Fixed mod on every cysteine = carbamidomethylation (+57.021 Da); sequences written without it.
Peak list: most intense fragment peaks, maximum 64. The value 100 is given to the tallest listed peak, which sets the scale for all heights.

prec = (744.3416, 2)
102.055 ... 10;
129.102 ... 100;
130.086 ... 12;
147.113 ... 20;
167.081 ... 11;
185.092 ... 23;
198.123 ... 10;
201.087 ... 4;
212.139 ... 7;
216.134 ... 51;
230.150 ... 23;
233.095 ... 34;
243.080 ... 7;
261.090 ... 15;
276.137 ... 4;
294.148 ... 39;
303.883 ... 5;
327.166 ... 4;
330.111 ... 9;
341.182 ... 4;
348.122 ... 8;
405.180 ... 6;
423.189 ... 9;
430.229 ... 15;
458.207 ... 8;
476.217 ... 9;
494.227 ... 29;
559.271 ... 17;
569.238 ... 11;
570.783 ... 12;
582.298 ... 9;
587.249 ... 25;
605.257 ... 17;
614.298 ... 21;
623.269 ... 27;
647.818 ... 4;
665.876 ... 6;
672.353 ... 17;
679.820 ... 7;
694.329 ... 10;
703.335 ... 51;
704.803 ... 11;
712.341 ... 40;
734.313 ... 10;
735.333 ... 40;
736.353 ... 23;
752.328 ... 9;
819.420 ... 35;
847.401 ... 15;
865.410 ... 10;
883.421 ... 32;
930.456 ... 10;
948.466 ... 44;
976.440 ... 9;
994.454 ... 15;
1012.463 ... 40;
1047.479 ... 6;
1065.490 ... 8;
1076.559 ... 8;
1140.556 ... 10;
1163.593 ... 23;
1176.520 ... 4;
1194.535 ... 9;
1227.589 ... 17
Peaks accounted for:
147.11 y1 +K
294.15 y2 +M[+15.9949]
423.19 y3 +E
494.23 y4 +A
623.27 y5 +E
736.35 y6 +I
883.42 y7 +F
1012.46 y8 +E
1140.56 y9 +K
570.78 y9^2
1227.59 y10 +S
614.30 y10^2
679.82 y11^2 +M
261.09 b2 +EM
348.12 b3 +S
476.22 b4 +K
605.26 b5 +E
752.33 b6 +F
865.41 b7 +I
994.45 b8 +E
1065.49 b9 +A
1194.54 b10 +E
129.10 y1-H2O
130.09 y1-NH3
230.15 y2-CH4SO
276.14 y2-H2O
405.18 y3-H2O
430.23 y4-CH4SO
559.27 y5-CH4SO
672.35 y6-CH4SO
819.42 y7-CH4SO
948.47 y8-CH4SO
1076.56 y9-CH4SO
1163.59 y10-CH4SO
582.30 y10-CH4SO^2
647.82 y11-CH4SO^2
243.08 b2-H2O
330.11 b3-H2O
458.21 b4-H2O
587.25 b5-H2O
734.31 b6-H2O
847.40 b7-H2O
976.44 b8-H2O
1047.48 b9-H2O
1176.52 b10-H2O
102.06 a1
233.10 a2
712.34 precursor-CH4SO^2
735.33 precursor-H2O^2
198.12 internal-SK-H2O
201.09 internal-EA
216.13 internal-SK
Interpretation: EMSKEFIEAEM[+15.9949]K
Certainty: 99%
Formula: C63H102N14O23S2
Intensity explained: 87%
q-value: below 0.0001
Source protein: NAD(P) transhydrogenase, mitochondrial (NNT, Q13423)
Protein positions: 291-302
Organism: Homo sapiens
Observed mass: 1486.669 Da
Order not fixed by the main ion series: none

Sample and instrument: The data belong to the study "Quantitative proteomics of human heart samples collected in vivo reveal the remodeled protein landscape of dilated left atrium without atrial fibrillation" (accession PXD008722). This sample is of Homo sapiens origin. Experimental condition: material: right atrium biopsy; clinical group: mitral valve regurgitation; fraction: 5. Proteins were proteolysed with trypsin. Instrument: Q Exactive, HCD.